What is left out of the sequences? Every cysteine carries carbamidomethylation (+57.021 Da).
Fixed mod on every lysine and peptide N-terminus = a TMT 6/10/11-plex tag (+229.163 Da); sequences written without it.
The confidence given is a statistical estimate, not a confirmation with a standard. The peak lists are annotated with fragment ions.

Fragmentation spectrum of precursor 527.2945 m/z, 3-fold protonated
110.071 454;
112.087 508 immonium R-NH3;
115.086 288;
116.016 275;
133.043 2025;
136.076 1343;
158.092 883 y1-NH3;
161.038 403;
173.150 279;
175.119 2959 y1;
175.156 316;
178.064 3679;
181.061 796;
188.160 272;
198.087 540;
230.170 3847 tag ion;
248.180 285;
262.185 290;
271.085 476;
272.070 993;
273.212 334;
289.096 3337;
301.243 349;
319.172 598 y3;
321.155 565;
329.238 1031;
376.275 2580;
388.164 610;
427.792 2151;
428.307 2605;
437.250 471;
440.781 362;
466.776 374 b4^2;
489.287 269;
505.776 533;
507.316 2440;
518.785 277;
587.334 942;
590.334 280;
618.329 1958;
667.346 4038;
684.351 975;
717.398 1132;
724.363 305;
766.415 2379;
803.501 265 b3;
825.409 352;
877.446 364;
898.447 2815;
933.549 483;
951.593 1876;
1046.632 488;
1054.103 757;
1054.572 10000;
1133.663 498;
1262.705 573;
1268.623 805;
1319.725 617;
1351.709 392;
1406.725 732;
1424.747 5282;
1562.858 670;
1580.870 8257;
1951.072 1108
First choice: SKEELSEGSR
Confidence: high
Calculated monoisotopic mass: 1578.8619 Da
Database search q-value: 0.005
Species: Homo sapiens
Measured neutral mass: 1578.862 Da

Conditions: The sample comes from Homo sapiens. Experimental condition: material: esophageal biopsy; multiplexed: Barrett's esophagus, paired adjacent normal and non-Barrett's control biopsies. Protease: trypsin. MS/MS acquired on Q Exactive HF-X. Fragment peaks have been charge-reduced to 1+ wherever their charge could be determined.